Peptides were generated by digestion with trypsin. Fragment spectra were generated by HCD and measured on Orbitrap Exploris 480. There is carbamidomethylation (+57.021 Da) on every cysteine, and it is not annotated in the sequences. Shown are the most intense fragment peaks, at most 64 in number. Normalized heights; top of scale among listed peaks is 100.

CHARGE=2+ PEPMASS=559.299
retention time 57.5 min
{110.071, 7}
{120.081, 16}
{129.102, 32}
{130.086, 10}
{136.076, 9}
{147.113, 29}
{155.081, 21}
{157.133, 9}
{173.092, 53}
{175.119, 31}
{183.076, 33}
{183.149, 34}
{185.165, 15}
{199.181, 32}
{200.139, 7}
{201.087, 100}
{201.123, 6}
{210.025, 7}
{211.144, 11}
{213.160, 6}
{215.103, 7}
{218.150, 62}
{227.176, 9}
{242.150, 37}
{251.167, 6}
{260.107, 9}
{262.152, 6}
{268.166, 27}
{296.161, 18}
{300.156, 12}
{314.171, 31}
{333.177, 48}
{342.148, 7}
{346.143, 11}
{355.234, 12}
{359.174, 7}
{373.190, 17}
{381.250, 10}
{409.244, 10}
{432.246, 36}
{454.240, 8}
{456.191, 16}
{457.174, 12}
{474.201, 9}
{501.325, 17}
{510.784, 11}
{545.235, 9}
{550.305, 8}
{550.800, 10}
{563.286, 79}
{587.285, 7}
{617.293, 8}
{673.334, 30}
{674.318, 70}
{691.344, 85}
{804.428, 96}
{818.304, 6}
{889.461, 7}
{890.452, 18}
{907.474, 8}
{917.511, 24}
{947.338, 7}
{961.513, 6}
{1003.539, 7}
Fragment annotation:
147.113	y1 +K
218.150	y2 +A
333.177	y3 +D
432.246	y4 +V
563.286	y5 +M
691.344	y6 +Q
804.428	y7 +I
917.511	y8 +I
201.087	b2 +EA
314.171	b3 +I
129.102	y1-H2O
130.086	y1-NH3
200.139	y2-H2O
201.123	y2-NH3
673.334	y6-H2O
674.318	y6-NH3
183.076	b2-H2O
296.161	b3-H2O
409.244	b4-H2O
173.092	a2
199.181	internal II-CO
215.103	internal VD
227.176	internal II
242.150	internal IQ
260.107	internal QM
346.143	internal MVD
355.234	internal IIQ
359.174	internal QMV
373.190	internal IQM
474.201	internal QMVD
Putative IDs: {"EAIIQMVDAK": 0.99}
Share of listed intensity explained: 72%
Backbone bonds with an ion: 8 of 9
Measured neutral mass: 1116.583 Da
Order not shown by the fragments: E1-A2